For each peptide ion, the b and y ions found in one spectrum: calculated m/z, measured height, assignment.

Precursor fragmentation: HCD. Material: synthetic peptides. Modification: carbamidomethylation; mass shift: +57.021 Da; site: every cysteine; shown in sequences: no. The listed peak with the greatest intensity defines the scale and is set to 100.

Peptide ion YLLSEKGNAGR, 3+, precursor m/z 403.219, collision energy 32
• [175.119, 10] = y1
• [232.140, 5] = y2
• [277.155, 16] = b2
• [301.672, 34] = y6^2
• [303.178, 8] = y3
• [366.193, 9] = y7^2
• [409.709, 63] = y8^2
• [417.220, 10] = y4
• [466.251, 42] = y9^2
• [474.242, 100] = y5
• [522.793, 9] = y10^2
• [602.337, 46] = y6
• [731.379, 19] = y7
• [818.411, 32] = y8

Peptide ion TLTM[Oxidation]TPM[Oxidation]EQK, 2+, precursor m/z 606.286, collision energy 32
• [147.113, 14] = y1
• [215.139, 69] = b2
• [275.171, 14] = y2
• [316.187, 18] = b3
• [324.655, 2] = y5^2
• [404.214, 7] = y3
• [448.696, 4] = y7^2
• [463.222, 5] = b4
• [499.220, 28] = y8^2
• [551.249, 7] = y4
• [555.762, 5] = y9^2
• [564.270, 3] = b5
• [648.302, 100] = y5
• [749.350, 80] = y6
• [896.385, 36] = y7
• [997.433, 72] = y8

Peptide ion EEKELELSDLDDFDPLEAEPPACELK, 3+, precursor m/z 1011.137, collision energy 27
• [147.113, 6] = y1
• [260.197, 3] = y2
• [407.710, 12] = y7^2
• [516.230, 3] = b4
• [549.270, 4] = y4
• [620.307, 3] = y5
• [629.314, 5] = b5
• [677.340, 13] = y12^2
• [717.360, 10] = y6
• [758.357, 3] = b6
• [814.413, 100] = y7
• [839.870, 6] = b14^2
• [871.441, 4] = b7
• [888.397, 3] = b15^2
• [943.455, 16] = y8
• [958.473, 4] = b8
• [1009.460, 3] = b17^2
• [1014.492, 23] = y9
• [1073.500, 4] = b9
• [1143.535, 14] = y10
• [1206.552, 6] = b21^2
• [1242.071, 11] = b22^2
• [1256.619, 5] = y11
• [1301.611, 6] = b11
• [1353.672, 10] = y12
• [1416.638, 3] = b12
• [1468.699, 4] = y13
• [1678.733, 13] = b14

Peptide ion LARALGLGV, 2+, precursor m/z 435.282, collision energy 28
• [118.086, 30] = y1
• [175.108, 75] = y2
• [185.128, 2] = b2
• [288.192, 3] = y3
• [341.230, 4] = b3
• [348.232, 1] = b7^2
• [376.742, 2] = b8^2
• [412.267, 4] = b4
• [525.351, 11] = b5
• [582.372, 49] = b6
• [685.436, 8] = y7
• [695.456, 100] = b7
• [752.478, 73] = b8
• [756.473, 6] = y8

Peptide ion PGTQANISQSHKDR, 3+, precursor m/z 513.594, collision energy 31
• [155.081, 27] = b2
• [175.119, 38] = y1
• [256.129, 15] = b3
• [278.154, 11] = y4^2
• [290.146, 9] = y2
• [321.670, 13] = y5^2
• [384.188, 12] = b4
• [418.241, 15] = y3
• [429.215, 15] = y7^2
• [455.225, 8] = b5
• [485.757, 12] = y8^2
• [542.778, 27] = y9^2
• [555.300, 17] = y4
• [569.268, 18] = b6
• [578.297, 55] = y10^2
• [625.318, 12] = b12^2
• [642.332, 54] = y5
• [682.352, 8] = b7
• [682.831, 29] = b13^2
• [692.850, 40] = y12^2
• [721.361, 100] = y13^2
• [770.390, 18] = y6
• [857.422, 36] = y7
• [970.506, 7] = y8

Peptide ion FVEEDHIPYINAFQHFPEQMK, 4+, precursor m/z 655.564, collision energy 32
• [136.075, 25] = Y immonium
• [147.113, 34] = y1
• [247.144, 40] = b2
• [278.153, 22] = y2
• [379.161, 14] = b6^2
• [406.212, 12] = y3
• [435.703, 4] = b7^2
• [458.721, 10] = y7^2
• [583.952, 14] = y14^3
• [620.256, 7] = b5
• [631.803, 8] = y10^2
• [632.307, 100] = y5
• [667.333, 3] = y16^3
• [688.824, 20] = y11^2
• [705.675, 3] = y17^3
• [714.843, 4] = b12^2
• [745.366, 33] = y12^2
• [757.315, 45] = b6
• [779.376, 44] = y6
• [791.704, 20] = y19^3
• [824.727, 7] = y20^3
• [825.048, 16] = b20^3
• [826.898, 12] = y13^2
• [870.399, 17] = b7
• [875.424, 98] = y14^2
• [916.435, 31] = y7
• [931.967, 8] = y15^2
• [1044.493, 9] = y8
• [1191.562, 11] = y9
• [1262.599, 7] = y10
• [1376.642, 10] = y11

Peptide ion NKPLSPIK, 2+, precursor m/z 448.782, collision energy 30
• [147.113, 15] = y1
• [243.145, 7] = b2
• [319.187, 1] = b6^2
• [327.713, 4] = y6^2
• [357.250, 17] = y3
• [391.760, 4] = y7^2
• [444.282, 11] = y4
• [540.314, 4] = b5
• [557.366, 3] = y5
• [654.419, 100] = y6
• [750.451, 1] = b7

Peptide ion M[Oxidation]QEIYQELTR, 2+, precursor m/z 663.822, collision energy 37
• [175.119, 25] = y1
• [276.101, 37] = b2
• [276.167, 12] = y2
• [389.251, 20] = y3
• [405.144, 41] = b3
• [405.211, 4] = y6^2
• [518.228, 2] = b4
• [518.293, 20] = y4
• [646.352, 35] = y5
• [809.415, 100] = y6
• [922.499, 65] = y7
• [1051.542, 57] = y8
• [1179.600, 9] = y9

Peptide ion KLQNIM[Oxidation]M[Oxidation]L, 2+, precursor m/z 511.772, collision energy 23
• [132.102, 9] = y1
• [242.186, 11] = b2
• [279.137, 81] = y2
• [299.190, 5] = b5^2
• [370.245, 40] = b3
• [372.707, 94] = b6^2
• [426.173, 73] = y3
• [446.225, 100] = b7^2
• [484.288, 13] = b4
• [539.257, 14] = y4
• [597.372, 51] = b5
• [653.300, 26] = y5
• [744.407, 84] = b6
• [781.358, 9] = y6
• [891.443, 30] = b7
• [894.442, 2] = y7

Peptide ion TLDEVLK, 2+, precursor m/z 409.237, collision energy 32
• [147.113, 24] = y1
• [215.139, 16] = b2
• [260.197, 54] = y2
• [330.166, 4] = b3
• [358.713, 1] = y6^2
• [359.265, 17] = y3
• [459.209, 2] = b4
• [488.308, 17] = y4
• [603.335, 100] = y5
• [716.419, 23] = y6

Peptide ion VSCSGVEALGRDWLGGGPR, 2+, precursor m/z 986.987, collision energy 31
• [175.119, 26] = y1
• [272.172, 11] = y2
• [329.193, 7] = y3
• [443.236, 15] = y5
• [491.192, 7] = b5
• [556.320, 7] = y6
• [627.839, 100] = y12^2
• [742.399, 96] = y7
• [770.405, 22] = y15^2
• [790.340, 11] = b8
• [813.921, 15] = y16^2
• [857.426, 22] = y8
• [893.936, 15] = y17^2
• [937.452, 7] = y18^2
• [1070.549, 7] = y10
• [1116.547, 11] = b11
• [1231.574, 100] = b12
• [1417.653, 7] = b13
• [1530.737, 15] = b14
• [1644.780, 11] = b16
• [1701.801, 11] = b17

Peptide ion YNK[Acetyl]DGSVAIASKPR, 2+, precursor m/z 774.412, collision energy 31
• [272.172, 37] = y2
• [278.114, 18] = b2
• [400.267, 7] = y3
• [448.219, 40] = b3
• [487.299, 23] = y4
• [558.336, 60] = y5
• [563.246, 6] = b4
• [635.859, 41] = y12^2
• [671.420, 24] = y6
• [692.881, 20] = y13^2
• [742.457, 76] = y7
• [841.525, 38] = y8
• [928.557, 25] = y9
• [985.579, 81] = y10
• [1100.606, 100] = y11
• [1270.711, 33] = y12